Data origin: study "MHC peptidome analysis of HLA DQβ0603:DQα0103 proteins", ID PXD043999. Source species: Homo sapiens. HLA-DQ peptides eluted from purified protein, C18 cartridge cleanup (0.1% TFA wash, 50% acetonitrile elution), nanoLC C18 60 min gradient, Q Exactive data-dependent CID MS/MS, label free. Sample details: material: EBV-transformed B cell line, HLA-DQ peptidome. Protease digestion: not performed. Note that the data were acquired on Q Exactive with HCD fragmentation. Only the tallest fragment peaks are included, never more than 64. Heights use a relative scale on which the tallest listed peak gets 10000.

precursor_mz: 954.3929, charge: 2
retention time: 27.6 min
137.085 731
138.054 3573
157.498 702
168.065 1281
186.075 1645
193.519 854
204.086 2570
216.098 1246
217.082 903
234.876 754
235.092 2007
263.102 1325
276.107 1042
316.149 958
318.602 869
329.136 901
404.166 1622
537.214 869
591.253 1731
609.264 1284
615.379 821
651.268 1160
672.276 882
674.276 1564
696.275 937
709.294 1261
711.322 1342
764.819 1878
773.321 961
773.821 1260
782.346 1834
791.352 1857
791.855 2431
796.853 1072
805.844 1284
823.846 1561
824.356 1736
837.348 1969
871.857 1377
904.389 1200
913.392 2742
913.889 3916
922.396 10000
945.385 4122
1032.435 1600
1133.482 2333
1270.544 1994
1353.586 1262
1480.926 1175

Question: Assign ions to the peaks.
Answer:
mz,ion
235.09,y2 +SE
537.21,y5 +SSQ
674.28,y6 +H
945.39,y8 +RD
1032.44,y9 +S
1133.48,y10 +T
1270.54,y11 +H
709.29,y12++ +M[+15.9949]
773.82,y13++ +E
263.10,b2 +FD
773.32,b13++
837.35,b14++ +Q
217.08,y2-H2O
1353.59,b11-H2O
764.82,b13-NH3++
871.86,b15-H2O++
922.40,precursor-CH4SO++

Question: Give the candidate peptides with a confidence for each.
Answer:
1. FDVEM[+15.9949]HTSRDHSSQSE	near certain